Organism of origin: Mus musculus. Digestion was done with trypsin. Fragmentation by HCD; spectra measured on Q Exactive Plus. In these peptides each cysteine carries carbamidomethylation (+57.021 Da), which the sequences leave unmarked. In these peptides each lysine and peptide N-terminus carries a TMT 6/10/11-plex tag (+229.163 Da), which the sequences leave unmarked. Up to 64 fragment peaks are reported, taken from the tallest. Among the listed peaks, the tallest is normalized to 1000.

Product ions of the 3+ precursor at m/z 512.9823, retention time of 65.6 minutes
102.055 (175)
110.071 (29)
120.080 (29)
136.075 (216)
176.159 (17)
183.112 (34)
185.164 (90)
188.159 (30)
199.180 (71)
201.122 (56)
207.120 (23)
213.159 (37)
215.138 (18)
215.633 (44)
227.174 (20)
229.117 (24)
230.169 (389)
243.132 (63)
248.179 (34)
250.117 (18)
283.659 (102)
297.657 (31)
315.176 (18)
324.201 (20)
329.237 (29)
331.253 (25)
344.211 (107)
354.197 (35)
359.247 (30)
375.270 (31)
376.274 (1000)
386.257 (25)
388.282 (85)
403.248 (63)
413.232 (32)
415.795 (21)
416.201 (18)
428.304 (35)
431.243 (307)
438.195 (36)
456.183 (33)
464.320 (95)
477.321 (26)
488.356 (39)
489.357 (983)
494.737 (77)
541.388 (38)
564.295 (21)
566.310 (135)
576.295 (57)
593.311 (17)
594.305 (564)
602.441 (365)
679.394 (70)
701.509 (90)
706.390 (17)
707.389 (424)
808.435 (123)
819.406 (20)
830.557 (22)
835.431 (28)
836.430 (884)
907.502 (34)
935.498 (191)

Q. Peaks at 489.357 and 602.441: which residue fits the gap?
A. The separation is 113.084, consistent with leucine or isoleucine (L/I) at residue mass 113.084.

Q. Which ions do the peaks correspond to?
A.
376.274 y1
489.357 y2
602.441 y3
701.509 y4
830.557 y5
344.211 b1
431.243 b2
594.305 b3
707.389 b4
836.430 b5
935.498 b6
359.247 y1-NH3
413.232 b2-H2O
576.295 b3-H2O
819.406 b5-NH3
403.248 a2
566.310 a3
679.394 a4
808.435 a5
907.502 a6
185.164 internal VL-CO
199.180 internal LL-CO
201.122 internal EV-CO
213.159 internal VL
215.138 internal LE-CO
227.174 internal LL
229.117 internal EV
243.132 internal LE
102.055 Imm-E
136.075 Imm-Y
230.169 cleaved tag

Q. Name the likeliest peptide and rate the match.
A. {"NSYLEVLLK": "99%"}

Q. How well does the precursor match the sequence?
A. theoretical_mz=512.9849; error=-5.1 ppm.

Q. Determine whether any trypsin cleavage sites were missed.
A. No missed cleavages.

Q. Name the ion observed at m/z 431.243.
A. m/z 431.243 corresponds to b2, i.e. the first 2 residues (NS), charge 1+.